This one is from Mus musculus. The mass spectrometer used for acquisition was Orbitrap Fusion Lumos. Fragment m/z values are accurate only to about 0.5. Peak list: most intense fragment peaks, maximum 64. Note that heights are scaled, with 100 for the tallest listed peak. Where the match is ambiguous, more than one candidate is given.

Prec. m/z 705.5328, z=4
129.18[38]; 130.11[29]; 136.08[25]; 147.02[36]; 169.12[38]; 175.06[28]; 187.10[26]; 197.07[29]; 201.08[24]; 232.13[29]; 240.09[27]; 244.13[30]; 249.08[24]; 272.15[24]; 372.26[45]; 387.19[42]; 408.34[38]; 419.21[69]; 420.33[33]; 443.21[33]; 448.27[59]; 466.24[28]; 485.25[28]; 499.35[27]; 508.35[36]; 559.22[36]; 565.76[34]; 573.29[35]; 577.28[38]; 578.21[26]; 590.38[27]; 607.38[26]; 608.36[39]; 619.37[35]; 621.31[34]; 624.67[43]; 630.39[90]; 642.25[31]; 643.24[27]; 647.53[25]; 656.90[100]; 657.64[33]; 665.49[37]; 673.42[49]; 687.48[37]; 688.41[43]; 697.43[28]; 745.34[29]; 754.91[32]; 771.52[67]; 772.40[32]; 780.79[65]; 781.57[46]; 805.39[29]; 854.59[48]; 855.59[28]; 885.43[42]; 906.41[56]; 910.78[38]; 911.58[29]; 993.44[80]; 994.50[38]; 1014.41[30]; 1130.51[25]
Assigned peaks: y1 at 175.06 | y2 at 232.13 | b3 at 419.21 | b8-H3PO4++ at 443.21 | y4 at 448.27 | y10++ at 565.76 | b5 at 573.29 | y5 at 577.28 | b10++ or y11++ at 630.39 | y13++ at 745.34 | y14++ or b13++ at 780.79 | y7 at 805.39 | y15++ at 854.59 | b8-H3PO4 at 885.43 | y8 at 906.41 | y9 at 993.44 | y9 M+1 at 994.50 | b9-H3PO4 at 1014.41 | y10 at 1130.51
Assignment: FRDPGS(+79.97)ENEFADDEHSTVEESEGR (confident)
Elemental formula: C112H164N33O51P
Error: +1.0 ppm
Matched intensity: 35%
Source protein: Sodium channel protein type 8 subunit alpha (Scn8a, Q9WTU3)
Residues: 574-597
Organism: Mus musculus